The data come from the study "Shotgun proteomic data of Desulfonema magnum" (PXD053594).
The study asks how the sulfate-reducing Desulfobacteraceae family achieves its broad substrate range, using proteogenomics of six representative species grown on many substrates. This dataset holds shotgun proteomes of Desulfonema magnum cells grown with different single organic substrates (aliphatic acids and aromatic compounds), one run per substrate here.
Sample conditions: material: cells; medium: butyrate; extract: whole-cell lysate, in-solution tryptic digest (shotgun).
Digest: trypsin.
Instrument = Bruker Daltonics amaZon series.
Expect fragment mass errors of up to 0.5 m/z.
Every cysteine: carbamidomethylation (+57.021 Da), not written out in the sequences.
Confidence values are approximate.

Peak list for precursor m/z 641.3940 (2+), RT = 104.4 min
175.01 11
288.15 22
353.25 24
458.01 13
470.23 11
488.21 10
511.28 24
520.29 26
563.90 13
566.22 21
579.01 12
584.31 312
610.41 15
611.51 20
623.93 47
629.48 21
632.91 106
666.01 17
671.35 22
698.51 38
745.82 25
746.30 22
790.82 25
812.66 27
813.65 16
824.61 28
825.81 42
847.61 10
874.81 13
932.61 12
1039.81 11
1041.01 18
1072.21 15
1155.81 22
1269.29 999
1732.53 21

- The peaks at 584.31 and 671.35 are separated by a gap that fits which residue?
  They sit 87.04 apart, and that matches serine (S) (residue mass 87.03).

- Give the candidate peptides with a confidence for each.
  EIQVNSPLIIR, probability 99%

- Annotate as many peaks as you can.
  y2 +IR 288.15; y5 +PLI 611.51; y6 +S 698.51; y7 +N 812.66; y9++ +QV 520.29; b5 584.31; b6 +S 671.35; y9-H2O++ 511.28; b3-H2O 353.25; b5-H2O 566.22; y7 isotope 813.65